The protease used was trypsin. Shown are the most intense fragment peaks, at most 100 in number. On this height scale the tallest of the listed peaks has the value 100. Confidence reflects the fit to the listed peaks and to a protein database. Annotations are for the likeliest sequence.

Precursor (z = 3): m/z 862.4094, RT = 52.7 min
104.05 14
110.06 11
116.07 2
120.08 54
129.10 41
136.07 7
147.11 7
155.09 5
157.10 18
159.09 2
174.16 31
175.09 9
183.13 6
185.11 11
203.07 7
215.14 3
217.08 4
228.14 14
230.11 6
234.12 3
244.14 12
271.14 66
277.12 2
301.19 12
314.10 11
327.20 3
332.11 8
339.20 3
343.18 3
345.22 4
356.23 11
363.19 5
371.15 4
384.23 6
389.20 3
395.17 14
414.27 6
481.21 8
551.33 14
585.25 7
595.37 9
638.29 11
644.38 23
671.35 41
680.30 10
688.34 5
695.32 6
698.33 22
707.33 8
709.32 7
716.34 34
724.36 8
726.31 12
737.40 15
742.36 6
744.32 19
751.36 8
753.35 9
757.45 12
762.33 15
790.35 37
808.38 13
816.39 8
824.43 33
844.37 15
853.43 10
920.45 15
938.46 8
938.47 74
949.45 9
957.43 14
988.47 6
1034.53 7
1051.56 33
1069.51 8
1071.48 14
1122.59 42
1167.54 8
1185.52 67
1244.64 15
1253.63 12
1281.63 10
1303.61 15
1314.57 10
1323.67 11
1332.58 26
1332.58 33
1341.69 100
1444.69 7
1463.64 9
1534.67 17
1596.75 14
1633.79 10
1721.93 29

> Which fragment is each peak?
147.11 -> y1+; 301.19 -> y3+; 414.27 -> y4+; 551.33 -> y5+; 737.40 -> y7+; 824.43 -> y8+; 938.47 -> y9+; 1051.56 -> y10+; 1122.59 -> y11+; 1253.63 -> y12+; 332.11 -> b3+; 957.43 -> b8+; 1071.48 -> b9+; 1185.52 -> b10+; 1332.58 -> b11+; 1463.64 -> b12+; 1534.67 -> b13+; 129.10 -> y1-H2O+; 1034.53 -> y10-NH3+; 314.10 -> b3-H2O+; 1314.57 -> b11-H2O+; 104.05 -> imm(M); 120.08 -> imm(F)

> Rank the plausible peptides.
DSEFVEHLNNFMAINSADHIGPK (prob. 0.99)